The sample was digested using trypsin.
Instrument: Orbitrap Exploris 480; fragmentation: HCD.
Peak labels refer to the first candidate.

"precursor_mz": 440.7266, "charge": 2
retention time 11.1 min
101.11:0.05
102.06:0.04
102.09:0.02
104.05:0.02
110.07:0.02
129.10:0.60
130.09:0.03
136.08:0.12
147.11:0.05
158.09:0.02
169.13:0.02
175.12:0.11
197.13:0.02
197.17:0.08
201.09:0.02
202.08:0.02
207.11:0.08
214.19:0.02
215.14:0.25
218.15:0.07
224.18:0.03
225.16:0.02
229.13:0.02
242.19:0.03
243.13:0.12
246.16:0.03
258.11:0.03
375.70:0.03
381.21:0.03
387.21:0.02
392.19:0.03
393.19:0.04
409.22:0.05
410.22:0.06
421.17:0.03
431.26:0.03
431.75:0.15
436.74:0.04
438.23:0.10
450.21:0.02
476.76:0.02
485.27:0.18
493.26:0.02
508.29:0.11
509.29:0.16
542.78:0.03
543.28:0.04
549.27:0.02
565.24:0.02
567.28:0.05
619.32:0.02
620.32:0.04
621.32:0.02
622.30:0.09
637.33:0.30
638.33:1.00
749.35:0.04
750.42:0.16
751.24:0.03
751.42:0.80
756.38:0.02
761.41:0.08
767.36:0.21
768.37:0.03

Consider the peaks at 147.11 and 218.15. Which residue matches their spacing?
The observed gap, 71.04, agrees with the residue mass of alanine (A), 71.04.

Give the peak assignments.
147.11	y1 +K
218.15	y2 +A
381.21	y3 +Y
438.23	y4 +G
567.28	y5 +E
767.36	y7 +EA
243.13	b2 +LE
129.10	y1-H2O
130.09	y1-NH3
549.27	y5-H2O
749.35	y7-H2O
215.14	a2
101.11	K immonium
102.06	E immonium
136.08	Y immonium

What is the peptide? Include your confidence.
LEAEGYAK
P(correct): 99%
Competing matches: none
Likely co-fragmented peptide: KLEVYAR/2 at m/z 439.76, with y1 175.12, b2 242.19, y2 246.16, y3 409.22, y4 508.29, y5 637.33, y6 750.42